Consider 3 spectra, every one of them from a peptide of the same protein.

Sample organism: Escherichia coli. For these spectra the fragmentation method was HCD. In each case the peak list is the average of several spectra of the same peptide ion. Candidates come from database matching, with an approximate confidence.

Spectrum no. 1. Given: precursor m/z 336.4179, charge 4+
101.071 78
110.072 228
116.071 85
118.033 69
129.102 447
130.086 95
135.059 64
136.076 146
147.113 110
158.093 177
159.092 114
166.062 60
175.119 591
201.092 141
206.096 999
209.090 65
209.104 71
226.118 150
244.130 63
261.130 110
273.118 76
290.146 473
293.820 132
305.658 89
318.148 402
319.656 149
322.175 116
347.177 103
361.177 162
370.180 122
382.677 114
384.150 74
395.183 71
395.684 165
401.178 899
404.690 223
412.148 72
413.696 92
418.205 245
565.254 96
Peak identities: {"immonium Q": 101.07, "immonium H": 110.07, "y1-NH3": 158.09, "immonium W": 159.09, "y1": 175.12, "y3-NH3²⁺": 201.09, "AH internal": 209.10, "b2-H2O": 226.12, "b2": 244.13, "y2-NH3": 273.12, "y2": 290.15, "b5²⁺": 319.66, "b6-H2O²⁺": 361.18, "b6²⁺": 370.18, "WAH internal": 395.18, "y3-NH3": 401.18, "b7-H2O²⁺": 404.69, "b7²⁺": 413.70, "y3": 418.21}
Leading candidate: DKWAHTSVQDR 0.99

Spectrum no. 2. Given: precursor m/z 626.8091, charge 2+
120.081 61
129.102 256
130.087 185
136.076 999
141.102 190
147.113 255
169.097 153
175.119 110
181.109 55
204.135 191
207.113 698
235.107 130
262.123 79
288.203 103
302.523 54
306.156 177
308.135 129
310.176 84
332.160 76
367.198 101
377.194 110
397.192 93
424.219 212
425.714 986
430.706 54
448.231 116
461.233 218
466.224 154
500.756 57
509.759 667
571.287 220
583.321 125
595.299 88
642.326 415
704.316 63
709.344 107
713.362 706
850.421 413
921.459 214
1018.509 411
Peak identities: {"immonium F": 120.08, "y1-H2O": 129.10, "y1-NH3": 130.09, "immonium Y": 136.08, "PA-CO internal": 141.10, "y1": 147.11, "PA internal": 169.10, "a2": 207.11, "b2": 235.11, "FGG internal": 262.12, "PAH internal": 306.16, "y2": 310.18, "b3": 332.16, "y3": 367.20, "PAHA internal": 377.19, "y4": 424.22, "y8²⁺": 425.71, "PAHAA internal": 448.23, "y9²⁺": 461.23, "y10²⁺": 509.76, "y5": 571.29, "PAHAAF internal": 595.30, "y6": 642.33, "y7": 713.36, "y8": 850.42, "y9": 921.46, "y10": 1018.51}
Leading candidate: AYPAHAAFGGYK 0.99

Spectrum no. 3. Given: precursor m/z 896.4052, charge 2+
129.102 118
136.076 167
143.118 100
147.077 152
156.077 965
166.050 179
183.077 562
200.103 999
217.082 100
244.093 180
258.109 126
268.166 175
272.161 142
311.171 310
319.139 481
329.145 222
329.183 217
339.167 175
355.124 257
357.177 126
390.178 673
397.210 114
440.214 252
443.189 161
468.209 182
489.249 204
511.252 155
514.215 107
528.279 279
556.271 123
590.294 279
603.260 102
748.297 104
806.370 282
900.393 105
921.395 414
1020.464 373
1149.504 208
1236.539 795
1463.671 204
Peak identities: {"immonium Y": 136.08, "y1": 156.08, "b2-NH3": 183.08, "b2": 200.10, "SE internal": 217.08, "EGG internal": 244.09, "QE internal": 258.11, "TVA internal": 272.16, "y2": 319.14, "b3": 329.15, "EGGI internal": 357.18, "y3": 390.18, "b5": 443.19, "y4": 489.25, "a6": 528.28, "b6": 556.27, "y5": 590.29, "y7": 806.37, "y8": 921.40, "y9": 1020.46, "y10": 1149.50, "y11": 1236.54, "y14": 1463.67}
Leading candidate: AQEGGISEVDSETVAYH 0.99

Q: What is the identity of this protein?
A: Aldehyde dehydrogenase B (aldB, P37685).

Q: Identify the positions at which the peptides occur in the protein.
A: DKWAHTSVQDR (76-86), AQEGGISEVDSETVAYH (140-156), AYPAHAAFGGYK (467-478).

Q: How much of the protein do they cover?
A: They cover 40 of 512 residues (8%).